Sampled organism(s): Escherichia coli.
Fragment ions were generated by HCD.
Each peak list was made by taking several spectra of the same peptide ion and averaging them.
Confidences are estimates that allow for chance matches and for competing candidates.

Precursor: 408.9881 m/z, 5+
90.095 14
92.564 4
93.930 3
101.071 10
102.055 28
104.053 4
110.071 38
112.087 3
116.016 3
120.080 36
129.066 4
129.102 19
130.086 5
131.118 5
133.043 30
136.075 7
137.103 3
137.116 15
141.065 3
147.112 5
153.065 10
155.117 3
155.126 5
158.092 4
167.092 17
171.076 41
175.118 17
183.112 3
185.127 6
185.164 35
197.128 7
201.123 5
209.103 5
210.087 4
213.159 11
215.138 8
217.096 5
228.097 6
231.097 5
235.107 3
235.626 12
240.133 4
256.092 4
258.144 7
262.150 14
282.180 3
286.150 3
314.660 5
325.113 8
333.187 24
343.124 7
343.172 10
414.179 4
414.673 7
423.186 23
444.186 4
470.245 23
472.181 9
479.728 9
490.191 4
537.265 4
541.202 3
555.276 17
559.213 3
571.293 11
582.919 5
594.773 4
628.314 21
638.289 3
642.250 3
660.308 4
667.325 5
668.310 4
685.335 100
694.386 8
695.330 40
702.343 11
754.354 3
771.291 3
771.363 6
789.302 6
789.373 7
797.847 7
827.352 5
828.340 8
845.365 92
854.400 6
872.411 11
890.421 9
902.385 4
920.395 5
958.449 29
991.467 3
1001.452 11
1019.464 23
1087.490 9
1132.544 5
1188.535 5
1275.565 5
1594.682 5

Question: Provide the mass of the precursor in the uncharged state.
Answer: Multiplying (m/z − 1.00728) by 5 gives a neutral mass of 2039.904 Da.

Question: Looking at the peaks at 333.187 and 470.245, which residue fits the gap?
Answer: It works out to 137.058, which fits histidine (H) (residue mass 137.059).

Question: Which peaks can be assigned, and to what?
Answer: [(175.118, "y1 +R"), (262.150, "y2 +S"), (333.187, "y3 +A"), (470.245, "y4 +H"), (235.626, "y4 2+"), (571.293, "y5 +T"), (286.150, "y5 2+"), (628.314, "y6 +G"), (314.660, "y6 2+"), (685.335, "y7 +G"), (343.172, "y7 2+"), (845.365, "y8 +C(cam)"), (423.186, "y8 2+"), (958.449, "y9 +L"), (479.728, "y9 2+"), (1087.490, "y10 +E"), (1188.535, "y11 +T"), (594.773, "y11 2+"), (1275.565, "y12 +S"), (638.289, "y12 2+"), (1594.682, "y15 +GDF"), (797.847, "y15 2+"), (213.159, "b2 +VL"), (158.092, "y1-NH3"), (667.325, "y7-H2O"), (668.310, "y7-NH3"), (827.352, "y8-H2O"), (828.340, "y8-NH3"), (414.179, "y8-H2O 2+"), (414.673, "y8-NH3 2+"), (282.180, "b3-H2O"), (555.276, "b6-CH4SO"), (702.343, "b7-CH4SO"), (789.373, "b8-CH4SO"), (890.421, "b9-CH4SO"), (1019.464, "b10-CH4SO"), (1132.544, "b11-CH4SO"), (185.164, "a2"), (183.112, "internal LS-H2O"), (201.123, "internal LS"), (209.103, "internal HA"), (217.096, "internal FS-H2O"), (231.097, "internal TE"), (235.107, "internal FS"), (102.055, "immonium E"), (104.053, "immonium M"), (110.071, "immonium H"), (112.087, "immonium R-NH3"), (120.080, "immonium F"), (133.043, "immonium C(cam)")]

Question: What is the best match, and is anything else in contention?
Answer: VLSM(ox)GDFSTELC(cam)GGTHASR
Certainty: 0.99

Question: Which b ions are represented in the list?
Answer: b2.

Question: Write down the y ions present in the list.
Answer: y1, y2, y3, y4, y5, y6, y7, y8, y9, y10, y11, y12 and y15.

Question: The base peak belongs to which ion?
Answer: m/z 685.335, ion y7, the last 7 residues (GGTHASR), charge 1+.